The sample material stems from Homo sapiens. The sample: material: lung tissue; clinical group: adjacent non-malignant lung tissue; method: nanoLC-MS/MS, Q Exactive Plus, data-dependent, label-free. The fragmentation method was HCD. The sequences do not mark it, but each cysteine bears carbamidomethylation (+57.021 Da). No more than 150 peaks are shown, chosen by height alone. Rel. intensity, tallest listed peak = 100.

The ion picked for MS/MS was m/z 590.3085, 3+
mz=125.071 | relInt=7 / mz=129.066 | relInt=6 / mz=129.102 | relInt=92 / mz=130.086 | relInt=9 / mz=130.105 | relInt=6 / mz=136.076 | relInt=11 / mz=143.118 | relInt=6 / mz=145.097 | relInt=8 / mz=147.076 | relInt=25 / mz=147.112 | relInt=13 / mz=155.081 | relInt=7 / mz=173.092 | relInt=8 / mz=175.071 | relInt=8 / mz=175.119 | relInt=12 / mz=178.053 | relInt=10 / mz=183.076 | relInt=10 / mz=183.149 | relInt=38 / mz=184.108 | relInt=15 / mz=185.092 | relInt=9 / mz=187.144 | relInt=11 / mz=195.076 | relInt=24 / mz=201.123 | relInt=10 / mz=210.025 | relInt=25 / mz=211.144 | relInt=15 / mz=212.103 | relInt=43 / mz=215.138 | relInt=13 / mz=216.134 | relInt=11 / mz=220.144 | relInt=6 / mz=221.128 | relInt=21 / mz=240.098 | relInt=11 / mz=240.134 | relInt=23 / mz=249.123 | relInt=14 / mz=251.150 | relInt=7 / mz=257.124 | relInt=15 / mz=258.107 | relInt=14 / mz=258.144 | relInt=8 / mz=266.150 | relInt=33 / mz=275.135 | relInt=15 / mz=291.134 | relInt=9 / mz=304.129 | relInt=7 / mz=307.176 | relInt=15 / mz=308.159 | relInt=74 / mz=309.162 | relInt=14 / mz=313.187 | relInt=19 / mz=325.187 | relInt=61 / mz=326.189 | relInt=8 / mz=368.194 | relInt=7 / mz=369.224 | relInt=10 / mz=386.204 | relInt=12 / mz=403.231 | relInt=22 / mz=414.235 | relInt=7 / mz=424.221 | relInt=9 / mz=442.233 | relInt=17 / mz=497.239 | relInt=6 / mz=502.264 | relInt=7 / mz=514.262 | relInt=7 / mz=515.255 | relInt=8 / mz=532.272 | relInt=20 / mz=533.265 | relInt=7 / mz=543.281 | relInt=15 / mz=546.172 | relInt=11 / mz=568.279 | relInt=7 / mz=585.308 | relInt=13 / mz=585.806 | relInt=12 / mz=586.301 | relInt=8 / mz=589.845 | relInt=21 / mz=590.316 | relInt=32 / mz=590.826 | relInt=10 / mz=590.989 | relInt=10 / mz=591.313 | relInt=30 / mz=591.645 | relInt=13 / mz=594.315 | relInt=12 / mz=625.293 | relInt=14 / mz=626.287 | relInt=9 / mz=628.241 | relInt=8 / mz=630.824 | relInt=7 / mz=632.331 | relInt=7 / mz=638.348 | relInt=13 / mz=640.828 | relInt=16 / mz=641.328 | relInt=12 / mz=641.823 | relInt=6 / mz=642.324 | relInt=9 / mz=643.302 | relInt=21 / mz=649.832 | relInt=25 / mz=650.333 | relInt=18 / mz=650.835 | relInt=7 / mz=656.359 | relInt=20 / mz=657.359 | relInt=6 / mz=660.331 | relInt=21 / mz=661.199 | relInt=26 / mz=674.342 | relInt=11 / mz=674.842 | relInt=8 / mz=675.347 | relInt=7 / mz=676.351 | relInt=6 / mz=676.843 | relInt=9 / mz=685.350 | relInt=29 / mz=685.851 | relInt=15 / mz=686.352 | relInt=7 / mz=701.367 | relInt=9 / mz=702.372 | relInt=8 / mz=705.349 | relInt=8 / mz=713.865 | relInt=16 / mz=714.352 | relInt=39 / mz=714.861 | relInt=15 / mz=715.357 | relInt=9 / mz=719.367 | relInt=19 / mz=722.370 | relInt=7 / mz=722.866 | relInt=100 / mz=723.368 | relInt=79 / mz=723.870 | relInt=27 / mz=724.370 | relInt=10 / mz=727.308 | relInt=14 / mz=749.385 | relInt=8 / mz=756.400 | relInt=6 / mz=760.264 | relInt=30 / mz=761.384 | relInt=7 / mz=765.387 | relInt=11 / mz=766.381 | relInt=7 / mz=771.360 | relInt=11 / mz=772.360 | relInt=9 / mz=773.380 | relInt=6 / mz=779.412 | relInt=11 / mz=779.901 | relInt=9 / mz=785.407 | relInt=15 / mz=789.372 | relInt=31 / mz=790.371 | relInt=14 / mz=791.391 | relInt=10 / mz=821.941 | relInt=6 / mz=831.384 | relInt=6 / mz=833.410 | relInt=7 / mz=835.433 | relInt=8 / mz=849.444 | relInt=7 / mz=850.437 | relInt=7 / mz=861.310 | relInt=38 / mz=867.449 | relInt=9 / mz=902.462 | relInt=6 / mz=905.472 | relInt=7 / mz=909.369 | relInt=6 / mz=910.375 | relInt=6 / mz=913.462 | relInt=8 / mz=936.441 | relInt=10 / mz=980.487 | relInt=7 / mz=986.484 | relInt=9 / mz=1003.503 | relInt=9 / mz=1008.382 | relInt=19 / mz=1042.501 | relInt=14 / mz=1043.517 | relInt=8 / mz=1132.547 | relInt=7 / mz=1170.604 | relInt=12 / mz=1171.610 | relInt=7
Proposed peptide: NPLPSKETIEQEKQAG
Conf.: high, 99%
Other contenders: none
Modified residues: none | Mass error: +1.9 ppm | Intensity explained: 40% | Species: Homo sapiens | Precursor neutral mass: 1767.904 Da | Residues the ladder does not order: N1-P2, A15-G16
Fragment matches: 147.076 [y2], 275.135 [y3], 403.231 [y4], 532.272 [y5], 660.331 [y6], 789.372 [y7], 902.462 [y8], 1003.503 [y9], 1132.547 [y10], 630.824 [y11²⁺], 674.342 [y12²⁺], 722.866 [y13²⁺], 779.412 [y14²⁺], 212.103 [b2], 325.187 [b3], 867.449 [b8], 129.066 [y2-H2O], 257.124 [y3-H2O], 258.107 [y3-NH3], 386.204 [y4-NH3], 514.262 [y5-H2O], 643.302 [y6-NH3], 771.360 [y7-H2O], 986.484 [y9-NH3], 713.865 [y13-H2O²⁺], 714.352 [y13-NH3²⁺], 195.076 [b2-NH3], 307.176 [b3-H2O], 308.159 [b3-NH3], 749.385 [b7-NH3], 849.444 [b8-H2O], 184.108 [a2], 313.187 [int PSK], 656.359 [int PSKETI], 309.162 [b3-NH3+i], 326.189 [b3+i], 657.359 [int PSKETI+i], 674.842 [y12²⁺+i], 675.347 [y12²⁺+2i], 723.368 [y13²⁺+i], 723.870 [y13²⁺+2i], 724.370 [y13²⁺+3i], 772.360 [y7-H2O+i], 790.371 [y7+i]